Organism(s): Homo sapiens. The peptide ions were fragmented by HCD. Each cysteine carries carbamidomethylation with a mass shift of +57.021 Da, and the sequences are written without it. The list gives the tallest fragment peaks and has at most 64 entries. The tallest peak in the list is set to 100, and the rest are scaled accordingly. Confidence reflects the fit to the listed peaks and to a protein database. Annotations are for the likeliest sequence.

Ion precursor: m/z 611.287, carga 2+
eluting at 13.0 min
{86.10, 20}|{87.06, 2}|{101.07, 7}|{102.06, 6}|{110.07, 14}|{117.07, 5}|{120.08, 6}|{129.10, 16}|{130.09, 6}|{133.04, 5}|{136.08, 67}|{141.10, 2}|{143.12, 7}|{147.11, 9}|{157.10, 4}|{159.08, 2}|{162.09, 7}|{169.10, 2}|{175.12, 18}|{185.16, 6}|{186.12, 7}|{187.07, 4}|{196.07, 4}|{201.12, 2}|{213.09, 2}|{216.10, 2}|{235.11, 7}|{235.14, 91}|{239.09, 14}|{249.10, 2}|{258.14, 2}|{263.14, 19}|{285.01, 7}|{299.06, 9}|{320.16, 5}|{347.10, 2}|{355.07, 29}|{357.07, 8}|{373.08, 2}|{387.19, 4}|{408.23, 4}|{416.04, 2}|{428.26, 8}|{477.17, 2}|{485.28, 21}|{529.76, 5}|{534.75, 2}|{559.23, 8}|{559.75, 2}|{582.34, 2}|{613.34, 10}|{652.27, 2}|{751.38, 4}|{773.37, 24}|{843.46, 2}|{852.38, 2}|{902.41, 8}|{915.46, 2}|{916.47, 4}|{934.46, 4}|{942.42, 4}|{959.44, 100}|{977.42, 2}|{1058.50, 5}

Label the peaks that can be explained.
101.07 Imm-Q
102.06 Imm-E
129.10 int(VG-CO)
133.04 Imm-C(cam)
136.08 Imm-Y
157.10 int(VG)
159.08 int(GE-CO)
175.12 y1+
187.07 int(GE)
235.14 a2+
263.14 b2+
320.16 b3+
347.10 int(GEC)
387.19 y7++
428.26 y4+
485.28 y5+
529.76 y10++
613.34 y6+
773.37 y7+
902.41 y8+
942.42 y9-NH3+
959.44 y9+
1058.50 y10+

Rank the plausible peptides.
{"YVGECQGPGVR": "99%"}

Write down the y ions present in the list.
y1, y4, y5, y6, y7, y8, y9 and y10.

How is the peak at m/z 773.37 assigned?
Ion: y7+. m/z: 773.37. Corresponds to the last 7 residues (CQGPGVR), charge 1+.